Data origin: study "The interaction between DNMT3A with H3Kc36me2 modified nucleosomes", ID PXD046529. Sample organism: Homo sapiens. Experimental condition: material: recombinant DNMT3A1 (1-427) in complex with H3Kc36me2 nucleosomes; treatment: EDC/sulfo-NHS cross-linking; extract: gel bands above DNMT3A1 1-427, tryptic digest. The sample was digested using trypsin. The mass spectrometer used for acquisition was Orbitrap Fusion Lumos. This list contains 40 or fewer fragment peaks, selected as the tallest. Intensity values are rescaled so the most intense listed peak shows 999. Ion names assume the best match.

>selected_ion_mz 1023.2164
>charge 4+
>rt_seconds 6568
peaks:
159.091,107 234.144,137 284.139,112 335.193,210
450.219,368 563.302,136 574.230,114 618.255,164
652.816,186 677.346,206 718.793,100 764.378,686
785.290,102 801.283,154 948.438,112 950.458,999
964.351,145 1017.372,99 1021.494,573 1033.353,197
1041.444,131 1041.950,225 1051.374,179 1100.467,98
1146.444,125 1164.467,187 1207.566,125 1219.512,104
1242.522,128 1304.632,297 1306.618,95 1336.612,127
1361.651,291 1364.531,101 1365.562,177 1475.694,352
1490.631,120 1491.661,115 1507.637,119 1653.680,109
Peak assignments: 234.144 y2 +SK, 335.193 y3 +T, 450.219 y4 +D, 563.302 y5 +I, 677.346 y6 +N, 764.378 y7 +S, 950.458 y8 +W, 1021.494 y9 +A, 1207.566 y10 +W, 1304.632 y11 +P, 652.816 y11²⁺, 1361.651 y12 +G, 1475.694 y13 +N, 801.283 b7, 964.351 b8 +Y, 1051.374 b9 +S, 1164.467 b10 +I, 618.255 b11²⁺ +A, 1364.531 b12 +E, 1653.680 b15 +AAF, 1041.444 b19²⁺, 1033.353 b9-H2O, 1100.467 b10-CH4SO, 1146.444 b10-H2O, 1242.522 b23-H2O²⁺, 284.139 PW internal, 159.091 imm. W, 1041.950 b19²⁺ M+1
What it could be: {"HM(ox)NADTDYSIAEAAFNKGETAM(ox)TINGPWAWSNIDTSK": "98%"}
Chemical formula: C176H261N47O62S2; Monoisotopic mass: 4088.8157 Da; Precursor error: +5.1 ppm; Explained intensity: 83%; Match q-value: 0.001; Precursor neutral mass: 4088.836 Da